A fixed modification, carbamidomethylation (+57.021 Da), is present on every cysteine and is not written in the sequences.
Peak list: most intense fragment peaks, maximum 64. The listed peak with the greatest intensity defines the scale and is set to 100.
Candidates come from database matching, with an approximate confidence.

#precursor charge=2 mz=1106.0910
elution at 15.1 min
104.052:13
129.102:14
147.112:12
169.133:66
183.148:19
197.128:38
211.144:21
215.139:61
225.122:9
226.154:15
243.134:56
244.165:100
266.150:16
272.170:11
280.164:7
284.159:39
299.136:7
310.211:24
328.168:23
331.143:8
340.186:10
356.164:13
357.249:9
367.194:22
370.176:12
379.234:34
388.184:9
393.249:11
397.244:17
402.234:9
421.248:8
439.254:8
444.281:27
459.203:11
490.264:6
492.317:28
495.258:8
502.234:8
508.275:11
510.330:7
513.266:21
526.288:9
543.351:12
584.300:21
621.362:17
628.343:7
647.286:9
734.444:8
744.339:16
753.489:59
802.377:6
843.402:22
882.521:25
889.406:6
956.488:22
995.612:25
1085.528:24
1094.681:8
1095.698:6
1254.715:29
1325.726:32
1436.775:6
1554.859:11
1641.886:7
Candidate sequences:
- EIMPVSTQACVIEPIVSIPK (99%)
Molecular formula: C98H167N23O30S2
Calculated mass: 2210.1691 Da
Error: -0.7 ppm
Share of listed intensity explained: 71%
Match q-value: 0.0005
Measured neutral mass: 2210.167 Da
Order not fixed by the main ion series: E1-I2, M3-V5, T7-A9, P14-I15
Peaks accounted for: [(147.112, "y1"), (244.165, "y2"), (357.249, "y3"), (444.281, "y4"), (543.351, "y5"), (753.489, "y7"), (882.521, "y8"), (995.612, "y9"), (1094.681, "y10"), (1254.715, "y11"), (1554.859, "y14"), (1641.886, "y15"), (243.134, "b2"), (129.102, "y1-18"), (226.154, "y2-18"), (1436.775, "y13-17"), (225.122, "b2-18"), (356.164, "b3-18"), (215.139, "a2"), (169.133, "internal-PV-28"), (183.148, "internal-PI-28"), (197.128, "internal-PV"), (211.144, "internal-PI"), (266.150, "internal-PVS-18"), (284.159, "internal-PVS"), (310.211, "internal-PIV"), (328.168, "internal-MPV"), (331.143, "internal-ACV"), (340.186, "internal-IEP"), (388.184, "internal-STQA"), (397.244, "internal-PIVS"), (439.254, "internal-VIEP"), (459.203, "internal-QACV"), (502.234, "internal-CVIE"), (510.330, "internal-PIVSI"), (513.266, "internal-PVSTQ"), (584.300, "internal-PVSTQA"), (104.052, "M immonium")]

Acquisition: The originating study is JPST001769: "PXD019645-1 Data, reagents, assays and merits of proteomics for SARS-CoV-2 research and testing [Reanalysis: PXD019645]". Digestion was done with trypsin. Spectrometer: Orbitrap Fusion Lumos.